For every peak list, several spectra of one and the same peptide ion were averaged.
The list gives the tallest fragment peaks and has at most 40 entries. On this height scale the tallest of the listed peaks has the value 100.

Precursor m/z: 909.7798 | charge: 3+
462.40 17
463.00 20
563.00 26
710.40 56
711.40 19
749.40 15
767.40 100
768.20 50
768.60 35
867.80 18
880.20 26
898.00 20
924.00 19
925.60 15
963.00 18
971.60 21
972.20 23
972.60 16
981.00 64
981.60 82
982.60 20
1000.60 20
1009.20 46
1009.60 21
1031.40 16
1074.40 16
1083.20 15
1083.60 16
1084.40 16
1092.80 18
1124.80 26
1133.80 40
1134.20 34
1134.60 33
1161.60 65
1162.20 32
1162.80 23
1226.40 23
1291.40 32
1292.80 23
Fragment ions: y_7 767.40, b_18^2+ 981.00, y_6 710.40, b_21^2+ 1133.80, b_24^2+ 1291.40, b_21-18^2+ 1124.80, y_12 1292.80, b_18-18^2+ 972.20, b_19^2+ 1009.60, b_19-18^2+ 1000.60, y_6 isotope 711.40, b_16^2+ 867.80, y_4 462.40, y_7-18 749.40, b_20^2+ 1083.20
Peptide: SINDVEEFIATDTAIDILGFTADEK
Assignment confidence: very likely
Competing matches: nothing close
PTMs: none
Elemental formula: C120H187N27O45
Matched intensity: 41%
Order not shown by the fragments: S1-T13, A14-D16, A22-E24

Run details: Sample origin: Danio rerio. The method of fragmentation was CID. Fragment m/z values are accurate only to about 0.5.